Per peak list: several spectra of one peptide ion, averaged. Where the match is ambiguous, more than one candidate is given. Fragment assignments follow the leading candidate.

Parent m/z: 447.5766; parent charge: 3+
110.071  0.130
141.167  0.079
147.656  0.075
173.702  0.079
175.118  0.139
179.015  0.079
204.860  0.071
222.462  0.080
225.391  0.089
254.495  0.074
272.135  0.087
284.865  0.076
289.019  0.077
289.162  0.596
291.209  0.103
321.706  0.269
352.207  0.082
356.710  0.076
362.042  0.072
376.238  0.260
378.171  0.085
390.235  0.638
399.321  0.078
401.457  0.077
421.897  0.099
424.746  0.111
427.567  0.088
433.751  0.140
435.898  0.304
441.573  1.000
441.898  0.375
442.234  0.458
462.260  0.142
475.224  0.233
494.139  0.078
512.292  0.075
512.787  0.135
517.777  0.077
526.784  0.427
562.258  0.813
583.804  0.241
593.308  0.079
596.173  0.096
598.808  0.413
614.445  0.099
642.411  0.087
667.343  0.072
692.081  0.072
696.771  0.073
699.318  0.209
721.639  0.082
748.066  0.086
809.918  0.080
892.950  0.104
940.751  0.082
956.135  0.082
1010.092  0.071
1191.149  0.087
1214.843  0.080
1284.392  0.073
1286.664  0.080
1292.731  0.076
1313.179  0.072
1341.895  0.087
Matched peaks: 175.118 = y(1) +R; 289.162 = y(2) +N; 475.224 = y(4) +GE; 562.258 = y(5) +S; 699.318 = y(6) +H; 642.411 = b(4); 321.706 = b(4)++; 390.235 = b(5)++ +H; 433.751 = b(6)++ +S; 462.260 = b(7)++ +G; 526.784 = b(8)++ +E; 583.804 = b(9)++ +N; 272.135 = y(2)-NH3; 424.746 = b(6)-H2O++; 517.777 = b(8)-H2O++; 441.573 = p-H2O+++; 441.898 = p-NH3+++; 110.071 = immonium H; 442.234 = p-NH3+++ M+1
Match: (+144.10)-LRVEHSGENR
Reliability: very high, 99%
Monoisotopic mass: 1339.7078 Da
Cleavages seen: 6 of 9
Order taken from the database: L1-E4

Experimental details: Organism(s): Plasmodium falciparum. The fragments were produced by HCD.